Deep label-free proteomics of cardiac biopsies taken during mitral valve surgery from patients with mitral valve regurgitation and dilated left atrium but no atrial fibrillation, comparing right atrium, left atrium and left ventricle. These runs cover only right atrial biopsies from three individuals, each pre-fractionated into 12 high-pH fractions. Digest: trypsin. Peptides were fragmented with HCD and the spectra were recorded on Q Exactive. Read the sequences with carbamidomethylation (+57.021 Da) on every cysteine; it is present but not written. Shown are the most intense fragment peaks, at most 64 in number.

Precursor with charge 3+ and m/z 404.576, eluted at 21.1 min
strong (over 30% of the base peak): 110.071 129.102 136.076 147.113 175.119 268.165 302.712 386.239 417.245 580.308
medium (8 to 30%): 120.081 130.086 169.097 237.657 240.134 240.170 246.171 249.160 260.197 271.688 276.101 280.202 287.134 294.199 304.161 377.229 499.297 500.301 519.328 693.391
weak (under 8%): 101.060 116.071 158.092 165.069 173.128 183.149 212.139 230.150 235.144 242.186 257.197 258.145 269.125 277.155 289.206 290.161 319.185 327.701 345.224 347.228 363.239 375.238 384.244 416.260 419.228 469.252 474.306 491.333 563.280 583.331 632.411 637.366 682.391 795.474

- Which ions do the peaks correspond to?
  b2^2 129.10
immonium Y 136.08
y1-NH3 158.09
y1 175.12
b2-NH3 240.17
b2 257.20
y2-NH3 287.13
y2 304.16
y3 417.25
a4 491.33
b4 519.33
y4-NH3 563.28
y4 580.31
b5 632.41
y5 693.39
b6 795.47

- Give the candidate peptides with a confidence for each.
  * KKYVIYIER [99%]

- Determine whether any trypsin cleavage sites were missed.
  Total missed: 2 (after K1 and K2).

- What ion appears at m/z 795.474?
  The peak at m/z 795.474 belongs to b6, i.e. the first 6 residues (KKYVIY), charge 1+.